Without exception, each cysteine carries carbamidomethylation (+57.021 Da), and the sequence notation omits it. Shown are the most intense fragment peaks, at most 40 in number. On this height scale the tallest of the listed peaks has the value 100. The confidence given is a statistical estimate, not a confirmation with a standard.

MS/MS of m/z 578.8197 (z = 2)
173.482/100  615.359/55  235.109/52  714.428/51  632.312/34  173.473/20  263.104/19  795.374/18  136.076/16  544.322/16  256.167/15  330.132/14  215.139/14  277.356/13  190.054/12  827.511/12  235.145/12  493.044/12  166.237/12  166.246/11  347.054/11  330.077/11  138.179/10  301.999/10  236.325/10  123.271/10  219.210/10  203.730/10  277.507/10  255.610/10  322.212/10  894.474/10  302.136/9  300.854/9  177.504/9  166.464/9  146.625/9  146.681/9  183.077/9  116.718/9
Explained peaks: 544.322 y5, 615.359 y6 +A, 714.428 y7 +V, 827.511 y8 +I, 330.132 b3 +EAE, 183.077 b2-18, 302.136 a3, 256.167 int ALA
Ranking:
  EAEIVALAGQR, 90%
Molecular formula: C49H85N15O17 | Mass error: +0.1 ppm | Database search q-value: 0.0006 | Source protein: Protein translocase subunit SecA (secA, Q72DV4) | Protein positions: 469-479 | Taxon: Nitratidesulfovibrio vulgaris | Precursor neutral mass: 1155.625 Da | Stretches of unproven order: E1-E3, L7-R11

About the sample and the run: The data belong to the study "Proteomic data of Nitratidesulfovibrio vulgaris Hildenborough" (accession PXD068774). Biological source: Nitratidesulfovibrio vulgaris str. Hildenborough. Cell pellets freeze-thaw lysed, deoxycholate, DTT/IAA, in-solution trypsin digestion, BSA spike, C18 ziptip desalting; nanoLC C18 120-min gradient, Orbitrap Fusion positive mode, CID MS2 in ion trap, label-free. Experimental condition: strain: Hildenborough DSM 644; material: whole cell pellet; treatment: no sulfamethoxazole; dose: 0 µM; medium: hydrogen, acetate, sulfate; time: day 31, late stationary phase; extract: tryptic digest of crude extract. For digestion, trypsin was used. Setup: Orbitrap Fusion, HCD.